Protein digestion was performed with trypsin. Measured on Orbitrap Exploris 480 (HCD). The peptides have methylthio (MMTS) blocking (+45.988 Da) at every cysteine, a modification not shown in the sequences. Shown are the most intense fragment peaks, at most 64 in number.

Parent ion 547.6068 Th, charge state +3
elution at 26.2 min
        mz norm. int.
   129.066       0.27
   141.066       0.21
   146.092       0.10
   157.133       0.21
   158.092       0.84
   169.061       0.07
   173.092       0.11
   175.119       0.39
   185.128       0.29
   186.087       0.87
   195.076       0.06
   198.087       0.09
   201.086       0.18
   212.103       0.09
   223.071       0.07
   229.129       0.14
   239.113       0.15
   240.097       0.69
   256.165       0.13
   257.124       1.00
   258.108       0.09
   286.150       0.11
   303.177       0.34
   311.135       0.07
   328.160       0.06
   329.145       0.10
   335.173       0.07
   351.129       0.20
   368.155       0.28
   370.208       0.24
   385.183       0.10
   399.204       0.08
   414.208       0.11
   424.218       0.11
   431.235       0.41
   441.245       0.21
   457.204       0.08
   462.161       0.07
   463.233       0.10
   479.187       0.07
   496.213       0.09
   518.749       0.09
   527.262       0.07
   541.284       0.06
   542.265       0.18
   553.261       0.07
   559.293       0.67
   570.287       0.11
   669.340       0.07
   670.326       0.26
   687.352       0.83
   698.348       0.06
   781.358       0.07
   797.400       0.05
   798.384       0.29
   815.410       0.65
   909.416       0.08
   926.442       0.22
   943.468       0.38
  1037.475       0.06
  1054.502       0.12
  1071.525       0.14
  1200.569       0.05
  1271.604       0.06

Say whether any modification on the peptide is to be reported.
The answer is no.

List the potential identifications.
* NAALAEQQQQQQQR, very strong, 99%

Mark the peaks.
{"175.119": "y1", "303.177": "y2", "431.235": "y3", "559.293": "y4", "687.352": "y5", "815.410": "y6", "943.468": "y7", "1071.525": "y8", "1200.569": "y9", "1271.604": "y10", "186.087": "b2", "257.124": "b3", "370.208": "b4", "441.245": "b5", "570.287": "b6", "698.348": "b7", "286.150": "y2-NH3", "414.208": "y3-NH3", "541.284": "y4-H2O", "542.265": "y4-NH3", "670.326": "y5-NH3", "798.384": "y6-NH3", "926.442": "y7-NH3", "1054.502": "y8-NH3", "169.061": "b2-NH3", "239.113": "b3-H2O", "240.097": "b3-NH3", "424.218": "b5-NH3", "553.261": "b6-NH3", "158.092": "a2", "229.129": "a3", "157.133": "int AL-CO", "173.092": "int AE-CO", "185.128": "int AL", "201.086": "int AE", "256.165": "int AAL", "258.108": "int EQ", "311.135": "int AEQ-H2O", "329.145": "int AEQ", "385.183": "int QQQ", "457.204": "int AEQQ"}

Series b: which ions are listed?
b2, b3, b4, b5, b6 and b7.